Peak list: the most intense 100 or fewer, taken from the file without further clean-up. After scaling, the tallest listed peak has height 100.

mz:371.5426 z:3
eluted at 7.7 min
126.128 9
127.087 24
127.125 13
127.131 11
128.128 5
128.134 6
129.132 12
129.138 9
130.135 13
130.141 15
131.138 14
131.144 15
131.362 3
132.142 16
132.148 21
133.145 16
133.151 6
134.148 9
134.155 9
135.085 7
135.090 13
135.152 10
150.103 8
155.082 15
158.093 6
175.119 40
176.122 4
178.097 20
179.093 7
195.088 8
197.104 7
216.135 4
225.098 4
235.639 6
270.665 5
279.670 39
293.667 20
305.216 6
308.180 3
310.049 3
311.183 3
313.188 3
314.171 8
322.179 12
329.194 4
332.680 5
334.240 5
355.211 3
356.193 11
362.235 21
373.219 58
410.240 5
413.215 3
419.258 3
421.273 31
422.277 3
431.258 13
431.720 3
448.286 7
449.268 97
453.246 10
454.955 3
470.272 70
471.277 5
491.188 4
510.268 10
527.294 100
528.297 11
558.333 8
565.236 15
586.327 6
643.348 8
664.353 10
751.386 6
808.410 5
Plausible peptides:
#1 [+304.2071]-GSHGPPTR: very high, 99%
Chemical formula: C41[13C]7H78N14[15N]2O14
Mass error: +0.1 ppm
Intensity explained: 83%
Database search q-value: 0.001
Protein match: Rabphilin-3A (Rph3a, P47708)
Residues: 224-231
Residues whose order the peaks leave open: P6-T7
Explained peaks:
y5 527.294
b2 449.268
y4 470.272
y3 373.219
y1 175.119
a2 421.273
internal-GP-CO 127.087
reporter ion 132.148
b1 362.235
b3 2+ 293.667
reporter ion 133.145
reporter ion 132.142
internal-GP 155.082
reporter ion 131.144
reporter ion 130.141
reporter ion 131.138
reporter ion 130.135
reporter ion 127.125
b2-H2O 431.258
reporter ion 129.132
b4 2+ 322.179
y3-NH3 356.193
y5 isotope 528.297
reporter ion 127.131
y5-NH3 510.268
reporter ion 135.152
y4-NH3 453.246
y6 664.353
reporter ion 126.128
reporter ion 129.138
reporter ion 134.148
reporter ion 134.155
b4 643.348
internal-HG 195.088
a3 558.333
internal-SH-CO 197.104
reporter ion 133.151
y1-NH3 158.093
reporter ion 128.134
y7 751.386
y4 2+ 235.639
cleaved tag 305.216
b3 586.327
y4 isotope 471.277
reporter ion 128.128
y6 2+ 332.680
a1 334.240
internal-SH 225.098
y1 isotope 176.122
a2 isotope 422.277
y3-H2O 355.211

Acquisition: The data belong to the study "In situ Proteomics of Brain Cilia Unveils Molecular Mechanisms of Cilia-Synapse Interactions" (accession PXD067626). Taxonomy: Mus musculus. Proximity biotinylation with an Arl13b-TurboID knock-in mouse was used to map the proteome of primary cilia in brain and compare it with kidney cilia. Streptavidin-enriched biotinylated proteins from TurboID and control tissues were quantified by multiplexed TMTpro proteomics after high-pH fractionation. Sample conditions: extract: streptavidin-enriched biotinylated proteins; fraction: fraction 8. The peptides come from proteins digested with trypsin. Fragmentation by HCD.